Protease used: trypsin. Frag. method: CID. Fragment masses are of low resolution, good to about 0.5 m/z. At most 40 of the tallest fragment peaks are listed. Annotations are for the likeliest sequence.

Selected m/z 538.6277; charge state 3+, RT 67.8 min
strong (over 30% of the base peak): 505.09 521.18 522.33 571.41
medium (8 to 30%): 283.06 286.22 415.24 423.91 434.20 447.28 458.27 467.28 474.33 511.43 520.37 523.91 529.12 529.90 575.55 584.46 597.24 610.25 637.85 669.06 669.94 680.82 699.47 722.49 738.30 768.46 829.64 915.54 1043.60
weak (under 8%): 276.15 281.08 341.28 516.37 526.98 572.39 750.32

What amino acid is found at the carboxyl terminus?
R, that is, arginine.

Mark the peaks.
474.33 = y4; 571.41 = y5; 286.22 = y5^2; 699.47 = y6; 423.91 = y7^2; 584.46 = y10^2; 722.49 = y12^2; 447.28 = b4; 610.25 = b5; 768.46 = b7; 915.54 = b8; 458.27 = b8^2; 1043.60 = b9; 341.28 = y6-H2O^2; 575.55 = y10-H2O^2; 750.32 = b7-H2O; 572.39 = y5 13C

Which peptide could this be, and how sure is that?
VAYLYSAFQPSVLR (secure, 99%)

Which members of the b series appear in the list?
b4, b5, b7, b8 and b9.

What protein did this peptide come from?
Phosphoenolpyruvate-protein phosphotransferase (SAMN02745229_00590, A0A1M5TQV7, Butyrivibrio fibrisolvens), residues 467 to 480.

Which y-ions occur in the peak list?
y4, y5, y6, y7, y10 and y12.